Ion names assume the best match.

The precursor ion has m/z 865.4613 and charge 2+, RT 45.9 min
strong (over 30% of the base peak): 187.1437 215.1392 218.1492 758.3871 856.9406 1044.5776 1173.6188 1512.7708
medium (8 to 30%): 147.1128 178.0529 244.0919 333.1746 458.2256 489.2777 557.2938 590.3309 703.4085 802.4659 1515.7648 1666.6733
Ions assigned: 147.11 is y1 | 187.14 is a2 | 215.14 is b2 | 218.15 is y2 | 244.09 is int. NE | 333.17 is y3 | 458.23 is b4 | 489.28 is y4 | 557.29 is b5 | 590.33 is y5 | 703.41 is y6 | 758.39 is y13++ | 802.47 is y7 | 856.94 is precursor-NH3++ | 1044.58 is y9 | 1173.62 is y10 | 1512.77 is b13 | 1515.76 is y13
Leading candidate: TINEVENQVLTRDAK
Certainty: very strong
PTMs: none | Error: +4.3 ppm | Explained intensity: 96% | Bond coverage: 11 of 14 | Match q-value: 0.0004 | Protein's organism: Mus musculus | Residues the ladder does not order: T1-I2, N3-E4, N7-Q8

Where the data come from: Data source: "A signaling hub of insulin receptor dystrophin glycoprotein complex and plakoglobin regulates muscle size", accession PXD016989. Derived from Mus musculus. The peptides result from digestion with trypsin. Recorded with HCD fragmentation (instrument: Q Exactive).